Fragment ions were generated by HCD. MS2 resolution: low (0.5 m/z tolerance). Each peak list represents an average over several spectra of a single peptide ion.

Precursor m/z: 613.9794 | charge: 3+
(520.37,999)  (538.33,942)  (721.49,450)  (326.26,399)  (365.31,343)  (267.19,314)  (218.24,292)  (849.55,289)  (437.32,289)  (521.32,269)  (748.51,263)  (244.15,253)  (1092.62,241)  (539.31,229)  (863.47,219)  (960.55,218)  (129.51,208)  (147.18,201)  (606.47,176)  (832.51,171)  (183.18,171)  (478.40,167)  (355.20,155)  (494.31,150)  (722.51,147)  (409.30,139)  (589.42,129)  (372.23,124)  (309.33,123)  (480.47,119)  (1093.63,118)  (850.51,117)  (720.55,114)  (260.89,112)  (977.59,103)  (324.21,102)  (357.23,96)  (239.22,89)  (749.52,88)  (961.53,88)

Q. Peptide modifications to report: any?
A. No, none to report.

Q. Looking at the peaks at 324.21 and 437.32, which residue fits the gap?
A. The gap amounts to 113.11; the matching residue is leucine or isoleucine (L/I) at residue mass 113.08.

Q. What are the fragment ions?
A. 147.18 [y1 +K] | 218.24 [y2 +A] | 365.31 [y3 +F] | 183.18 [y3++] | 478.40 [y4 +L] | 606.47 [y5 +Q] | 721.49 [y6 +D] | 849.55 [y7 +Q] | 977.59 [y8 +Q] | 1092.62 [y9 +D] | 267.19 [b2 +HE] | 324.21 [b3 +G] | 437.32 [b4 +I] | 538.33 [b5 +T] | 748.51 [b7 +PL] | 863.47 [b8 +D] | 589.42 [y5-NH3] | 832.51 [y7-NH3] | 960.55 [y8-NH3] | 480.47 [y8-H2O++] | 520.37 [b5-H2O] | 239.22 [a2] | 409.30 [a4] | 521.32 [b5-H2O isotope] | 539.31 [b5 isotope] | 722.51 [y6 isotope] | 749.52 [b7 isotope] | 850.51 [y7 isotope] | 961.53 [y8-NH3 isotope] | 1093.63 [y9 isotope]

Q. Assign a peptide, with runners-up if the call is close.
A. HEGITPLDQQDQLFAK
Est. probability: 99%

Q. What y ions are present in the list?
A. y1, y2, y3, y4, y5, y6, y7, y8 and y9.